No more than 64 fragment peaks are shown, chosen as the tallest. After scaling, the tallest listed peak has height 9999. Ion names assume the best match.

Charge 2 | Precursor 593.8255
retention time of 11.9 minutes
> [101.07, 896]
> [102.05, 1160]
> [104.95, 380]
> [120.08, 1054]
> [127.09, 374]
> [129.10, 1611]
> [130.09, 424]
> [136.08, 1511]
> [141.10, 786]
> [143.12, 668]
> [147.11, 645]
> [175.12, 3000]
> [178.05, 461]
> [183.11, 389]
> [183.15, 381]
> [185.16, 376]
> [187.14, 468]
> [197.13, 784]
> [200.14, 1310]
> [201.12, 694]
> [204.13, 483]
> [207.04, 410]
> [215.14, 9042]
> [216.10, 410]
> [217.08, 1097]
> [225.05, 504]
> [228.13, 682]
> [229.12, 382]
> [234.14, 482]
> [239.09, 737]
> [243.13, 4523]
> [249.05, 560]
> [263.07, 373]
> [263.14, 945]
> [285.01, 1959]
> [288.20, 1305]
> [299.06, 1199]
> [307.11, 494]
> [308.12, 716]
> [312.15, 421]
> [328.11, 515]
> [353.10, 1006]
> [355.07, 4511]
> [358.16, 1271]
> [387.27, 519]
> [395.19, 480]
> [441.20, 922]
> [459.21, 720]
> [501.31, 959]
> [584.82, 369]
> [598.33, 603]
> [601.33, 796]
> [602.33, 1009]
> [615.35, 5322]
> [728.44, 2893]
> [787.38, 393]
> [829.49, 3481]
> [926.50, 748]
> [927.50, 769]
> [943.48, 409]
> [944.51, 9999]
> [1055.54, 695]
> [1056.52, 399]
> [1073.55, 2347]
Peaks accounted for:
175.12: y1+ +R
288.20: y2+ +I
387.27: y3+ +V
501.31: y4+ +N
615.35: y5+ +N
728.44: y6+ +I
829.49: y7+ +T
944.51: y8+ +D
1073.55: y9+ +E
243.13: b2+ +LE
358.16: b3+ +D
459.21: b4+ +T
598.33: y5-NH3+
926.50: y8-H2O+
1055.54: y9-H2O+
1056.52: y9-NH3+
441.20: b4-H2O+
215.14: a2+
200.14: IN-CO internal
217.08: DT internal
228.13: IN internal
102.05: Imm-E
927.50: y8-H2O+ isotope
First choice: LEDTINNVIR (0.99)
Precursor error: +0.9 ppm; Intensity explained: 63%; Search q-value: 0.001; Species: Dictyostelium discoideum; Residues the ladder does not order: none

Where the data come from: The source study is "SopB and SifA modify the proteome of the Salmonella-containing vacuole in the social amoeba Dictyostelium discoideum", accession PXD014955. Organisms in this study: Dictyostelium discoideum and Salmonella enterica subsp. enterica serovar Typhimurium str. 14028S. Recorded for this sample: fraction: gel slice 6. Proteins were subjected to digestion with trypsin. Instrument: Q Exactive, HCD.